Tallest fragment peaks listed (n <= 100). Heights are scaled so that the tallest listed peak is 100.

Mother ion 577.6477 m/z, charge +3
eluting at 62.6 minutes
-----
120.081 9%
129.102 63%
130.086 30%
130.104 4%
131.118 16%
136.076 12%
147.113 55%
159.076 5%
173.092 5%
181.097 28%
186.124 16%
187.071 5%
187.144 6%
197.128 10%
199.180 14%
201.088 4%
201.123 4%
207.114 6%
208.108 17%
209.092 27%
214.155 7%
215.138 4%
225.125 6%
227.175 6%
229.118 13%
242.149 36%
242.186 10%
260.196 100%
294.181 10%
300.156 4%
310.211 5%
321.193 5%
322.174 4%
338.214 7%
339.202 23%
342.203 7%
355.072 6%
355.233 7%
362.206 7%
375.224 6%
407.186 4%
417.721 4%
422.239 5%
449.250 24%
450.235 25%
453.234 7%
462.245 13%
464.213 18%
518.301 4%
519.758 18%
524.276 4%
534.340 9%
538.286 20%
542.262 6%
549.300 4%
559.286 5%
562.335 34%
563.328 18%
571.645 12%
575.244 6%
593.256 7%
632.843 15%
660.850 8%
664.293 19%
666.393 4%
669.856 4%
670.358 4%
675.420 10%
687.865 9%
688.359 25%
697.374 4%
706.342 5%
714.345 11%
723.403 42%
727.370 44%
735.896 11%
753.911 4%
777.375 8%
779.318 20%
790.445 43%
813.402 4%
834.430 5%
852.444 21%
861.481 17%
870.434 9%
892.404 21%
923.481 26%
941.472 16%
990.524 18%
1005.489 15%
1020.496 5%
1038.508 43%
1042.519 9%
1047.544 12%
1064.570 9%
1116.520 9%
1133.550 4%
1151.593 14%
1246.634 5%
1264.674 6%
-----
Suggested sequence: QPLQLLDAEGKYDIK [99%]
PTMs: none | Chemical formula: C78H127N19O25 | Precursor mass error: -2.2 ppm | Bond coverage: 11 of 14 | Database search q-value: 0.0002 | Source protein: Small ribosomal subunit protein uS9 (rpsI, D8DTE5) | Species: Segatella baroniae | Precursor neutral mass: 1729.921 Da
Peak assignments: y1 at 147.113 | y2 at 260.196 | y3 at 375.224 | y4 at 538.286 | y6 at 723.403 | y6^2 at 362.206 | y7 at 852.444 | y8 at 923.481 | y8^2 at 462.245 | y9 at 1038.508 | y9^2 at 519.758 | y10 at 1151.593 | y11 at 1264.674 | y11^2 at 632.843 | b3 at 339.202 | y1-H2O at 129.102 | y1-NH3 at 130.086 | y2-H2O at 242.186 | y7-H2O at 834.430 | y7-H2O^2 at 417.721 | y9-H2O at 1020.496 | y12-H2O^2 at 687.865 | y12-NH3^2 at 688.359 | b2-H2O at 208.108 | b2-NH3 at 209.092 | b3-H2O at 321.193 | b3-NH3 at 322.174 | b4-H2O at 449.250 | b4-NH3 at 450.235 | b5-H2O at 562.335 | b6-H2O at 675.420 | b7-H2O at 790.445 | b8-H2O at 861.481 | b9-H2O at 990.524 | b10-H2O at 1047.544 | b12-H2O^2 at 669.856 | b13-H2O^2 at 727.370 | p-H2O^3 at 571.645 | internal DA-CO at 159.076 | internal AE-CO at 173.092 | internal GK at 186.124 | internal DA at 187.071 | internal LL-CO at 199.180 | internal AE at 201.088 | internal LD-CO at 201.123 | internal LQ-CO at 214.155 | internal LL at 227.175 | internal LD at 229.118 | internal LQ at 242.149 | internal LDA at 300.156 | internal LLD at 342.203 | internal LQL at 355.233 | internal GKYD at 464.213 | imm Y at 136.076 | y1-H2O isotope at 130.104 | b12-H2O^2 isotope at 670.358

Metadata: Source organism: Segatella baroniae B14. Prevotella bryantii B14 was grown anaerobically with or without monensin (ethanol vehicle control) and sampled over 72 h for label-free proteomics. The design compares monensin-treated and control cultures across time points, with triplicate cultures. Sample details: strain: B14; material: cells; medium: M2-B. Digestion enzyme: trypsin. Note that the data were acquired on Q Exactive HF with HCD fragmentation.